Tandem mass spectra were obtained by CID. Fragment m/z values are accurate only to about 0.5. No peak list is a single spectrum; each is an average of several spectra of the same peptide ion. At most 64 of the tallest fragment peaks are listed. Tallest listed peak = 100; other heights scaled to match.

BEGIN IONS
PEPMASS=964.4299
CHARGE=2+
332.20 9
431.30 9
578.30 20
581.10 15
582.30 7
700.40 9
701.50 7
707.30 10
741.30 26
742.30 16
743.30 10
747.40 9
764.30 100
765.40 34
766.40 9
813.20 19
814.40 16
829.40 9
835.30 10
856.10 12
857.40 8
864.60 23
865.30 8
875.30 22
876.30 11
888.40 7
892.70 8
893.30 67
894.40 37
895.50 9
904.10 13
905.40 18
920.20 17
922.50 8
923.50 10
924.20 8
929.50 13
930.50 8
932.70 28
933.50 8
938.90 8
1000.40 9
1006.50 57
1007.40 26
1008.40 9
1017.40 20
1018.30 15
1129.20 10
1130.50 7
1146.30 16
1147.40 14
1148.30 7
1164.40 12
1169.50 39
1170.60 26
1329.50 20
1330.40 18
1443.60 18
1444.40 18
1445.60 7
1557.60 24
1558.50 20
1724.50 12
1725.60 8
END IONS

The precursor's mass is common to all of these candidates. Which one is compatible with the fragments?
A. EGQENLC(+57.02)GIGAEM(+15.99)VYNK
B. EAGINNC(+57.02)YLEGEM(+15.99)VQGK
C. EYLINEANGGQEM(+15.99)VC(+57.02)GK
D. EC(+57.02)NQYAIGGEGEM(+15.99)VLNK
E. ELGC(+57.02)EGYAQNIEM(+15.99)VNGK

B.

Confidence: 0.99
Peaks accounted for: y3 +QGK = 332.20, y4 +V = 431.30, y5 +M(+15.99) = 578.30, y6 +E = 707.30, y7 +G = 764.30, y8 +E = 893.30, y9 +L = 1006.50, y10 +Y = 1169.50, y11 +C(+57.02) = 1329.50, y12 +N = 1443.60, y13 +N = 1557.60, y15²⁺ +GI = 864.60, b10 = 1164.40, y8-H2O = 875.30, b7-H2O = 741.30, b9-H2O = 1017.40, y7 13C = 765.40, y8 13C = 894.40, y9 13C = 1007.40, b9-H2O 13C = 1018.30, y10 13C = 1170.60, y11 13C = 1330.40, y12 13C = 1444.40, y13 13C = 1558.50